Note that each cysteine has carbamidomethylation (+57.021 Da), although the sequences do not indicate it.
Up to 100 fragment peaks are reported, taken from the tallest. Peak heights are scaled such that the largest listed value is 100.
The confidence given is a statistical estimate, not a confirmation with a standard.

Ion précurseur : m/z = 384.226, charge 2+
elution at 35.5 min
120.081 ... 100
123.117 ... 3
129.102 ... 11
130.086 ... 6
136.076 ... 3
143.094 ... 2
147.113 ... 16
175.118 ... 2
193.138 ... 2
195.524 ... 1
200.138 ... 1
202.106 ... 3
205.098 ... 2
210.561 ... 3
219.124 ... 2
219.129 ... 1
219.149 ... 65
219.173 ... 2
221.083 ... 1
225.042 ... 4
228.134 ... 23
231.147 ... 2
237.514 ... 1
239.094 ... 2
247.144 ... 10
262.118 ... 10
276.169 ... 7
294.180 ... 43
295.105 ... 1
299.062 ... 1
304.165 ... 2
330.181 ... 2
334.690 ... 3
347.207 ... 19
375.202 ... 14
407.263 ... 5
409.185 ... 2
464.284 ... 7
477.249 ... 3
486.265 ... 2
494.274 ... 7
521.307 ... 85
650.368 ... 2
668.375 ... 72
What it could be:
1) VFGGLFK, probability 0.99
Chemical formula: C39H58N8O8 | Monoisotopic mass: 766.4378 Da | Explained intensity: 86% | Order not fixed by the main ion series: none
Marked peaks:
120.081,immonium F
521.307,y5
668.375,y6
219.149,a2
294.180,y2
228.134,int GGL
147.113,y1
375.202,int FGGL
129.102,y1-H2O
247.144,b2
262.118,int FGG
464.284,y4
276.169,a3
130.086,y1-NH3
407.263,y3
334.690,y6²⁺
205.098,int FG
304.165,b3

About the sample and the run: Taxonomy: Arabidopsis thaliana. Experimental condition: strain: Col-0; genotype: wild type; material: thylakoid stroma lamellae fraction. Proteins were subjected to digestion with trypsin. Measured on Q Exactive (HCD).